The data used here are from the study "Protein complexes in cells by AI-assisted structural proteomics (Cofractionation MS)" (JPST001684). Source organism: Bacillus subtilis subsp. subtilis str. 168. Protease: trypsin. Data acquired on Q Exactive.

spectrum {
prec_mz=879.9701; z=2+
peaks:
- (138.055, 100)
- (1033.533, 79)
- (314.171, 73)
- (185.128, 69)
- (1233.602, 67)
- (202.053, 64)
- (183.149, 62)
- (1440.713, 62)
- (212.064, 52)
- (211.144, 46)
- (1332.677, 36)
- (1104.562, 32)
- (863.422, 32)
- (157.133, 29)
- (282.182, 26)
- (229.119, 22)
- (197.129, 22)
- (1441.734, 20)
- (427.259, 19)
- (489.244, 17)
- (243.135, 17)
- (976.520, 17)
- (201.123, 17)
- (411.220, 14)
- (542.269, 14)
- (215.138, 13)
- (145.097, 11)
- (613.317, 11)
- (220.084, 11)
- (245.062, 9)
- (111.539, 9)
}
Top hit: ALEIVEAGIEEVW(diox)IR
Est. probability: 85%
Modifications: dioxidation on W13
Monoisotopic mass: 1757.9200 Da
Error: +3.2 ppm
Intensity explained: 50%
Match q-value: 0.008
From protein: DNA-directed RNA polymerase subunit beta' (rpoC, P37871)
Species: Bacillus subtilis
Peak labels:
157.133	a2
185.128	b2
201.123	int(VE-28)
215.138	int(LE-28)
229.119	int(VE)
243.135	int(LE)
314.171	b3
427.259	b4
489.244	y3-17
863.422	y6
976.520	y7
1033.533	y8
1104.562	y9
1233.602	y10
1332.677	y11